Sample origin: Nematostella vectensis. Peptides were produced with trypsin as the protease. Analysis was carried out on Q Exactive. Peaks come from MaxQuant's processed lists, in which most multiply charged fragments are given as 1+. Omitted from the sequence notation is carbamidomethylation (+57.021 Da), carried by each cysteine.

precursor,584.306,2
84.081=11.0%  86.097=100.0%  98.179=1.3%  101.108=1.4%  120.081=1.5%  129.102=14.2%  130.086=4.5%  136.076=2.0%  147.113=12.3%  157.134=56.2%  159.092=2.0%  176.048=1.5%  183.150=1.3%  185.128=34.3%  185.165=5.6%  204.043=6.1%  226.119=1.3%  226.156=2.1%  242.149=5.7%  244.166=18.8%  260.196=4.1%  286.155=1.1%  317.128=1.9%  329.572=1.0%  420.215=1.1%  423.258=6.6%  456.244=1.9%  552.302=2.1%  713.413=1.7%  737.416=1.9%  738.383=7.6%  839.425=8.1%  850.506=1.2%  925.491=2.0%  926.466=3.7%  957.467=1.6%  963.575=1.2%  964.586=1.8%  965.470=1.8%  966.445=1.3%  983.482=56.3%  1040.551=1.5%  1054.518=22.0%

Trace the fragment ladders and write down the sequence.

The precursor appears at m/z 584.306 with charge 2+; its neutral mass is 1166.597 Da.

y series | from C-terminus | start H2O + H+ (19.018):
y1 147.113: +128.095 = K
y2 260.196: +113.083 = L/I
y3 423.258: +163.062 = Y
y4 552.302: +129.044 = E
y5 738.383: +186.081 = W
y6 839.425: +101.042 = T
y7 926.466: +87.041 = S
y8 983.482: +57.016 = G
y9 1054.518: +71.036 = A
Subtracting the last y ion from MH+: 113.09 = L/I

Series: b; read from: N-terminus; start: a proton (1.007):
b2 185.128: +184.121 = possibly A + L/I (order not shown)
b3 242.149: +57.021 = G

Match: LAGSTWEYLK, calculated mass 1166.597 Da. The masses do not tell L from I, so that choice is not read from the ladders.

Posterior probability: 99%
Peak assignments:
- 84.08: imm. K-17
- 86.10: imm. L/I
- 101.11: imm. K
- 129.10: y1-18
- 130.09: y1-17
- 136.08: imm. Y
- 147.11: y1
- 157.13: a2
- 159.09: imm. W
- 185.13: b2
- 242.15: b3
- 260.20: y2
- 420.22: y6^2+
- 423.26: y3
- 552.30: y4
- 738.38: y5
- 839.43: y6
- 926.47: y7
- 965.47: y8-18
- 966.45: y8-17
- 983.48: y8
- 1054.52: y9